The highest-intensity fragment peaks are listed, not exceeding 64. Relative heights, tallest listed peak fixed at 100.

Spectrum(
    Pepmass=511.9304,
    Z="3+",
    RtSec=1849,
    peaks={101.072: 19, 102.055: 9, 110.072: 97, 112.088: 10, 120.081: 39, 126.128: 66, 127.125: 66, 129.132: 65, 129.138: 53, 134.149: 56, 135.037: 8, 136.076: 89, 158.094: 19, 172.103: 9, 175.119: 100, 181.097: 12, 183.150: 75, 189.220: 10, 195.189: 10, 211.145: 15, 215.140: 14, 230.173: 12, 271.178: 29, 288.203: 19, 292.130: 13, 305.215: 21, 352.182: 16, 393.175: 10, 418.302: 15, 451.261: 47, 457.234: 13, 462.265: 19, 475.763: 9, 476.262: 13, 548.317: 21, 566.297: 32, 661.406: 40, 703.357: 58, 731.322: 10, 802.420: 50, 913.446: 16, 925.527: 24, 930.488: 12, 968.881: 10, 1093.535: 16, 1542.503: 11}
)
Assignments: 175.119 y1, 288.203 y2, 451.261 y3, 566.297 y4, 703.357 y5, 352.182 y5 2+, 802.420 y6, 930.488 y7, 1093.535 y8, 211.145 b2, 158.094 y1-NH3, 271.178 y2-NH3, 913.446 y7-NH3, 457.234 y7-NH3 2+, 183.150 a2, 292.130 int(YQ), 393.175 int(TYQ), 101.072 immonium Q, 102.055 immonium E, 110.072 immonium H, 112.088 immonium R-NH3, 136.076 immonium Y
Ranked matches: {"PIETYQVHDYLR": "99%"}
Modifications: none
Elemental formula: C70H104N18O21
Monoisotopic mass: 1532.7623 Da
Share of listed intensity explained: 56%
Backbone bonds with an ion: 9 of 11
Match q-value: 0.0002
Measured neutral mass: 1532.769 Da

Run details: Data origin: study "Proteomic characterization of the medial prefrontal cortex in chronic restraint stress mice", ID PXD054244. organism=Mus musculus. Experimental condition: material: medial prefrontal cortex. The protease here was trypsin. Measured on Orbitrap Fusion Lumos.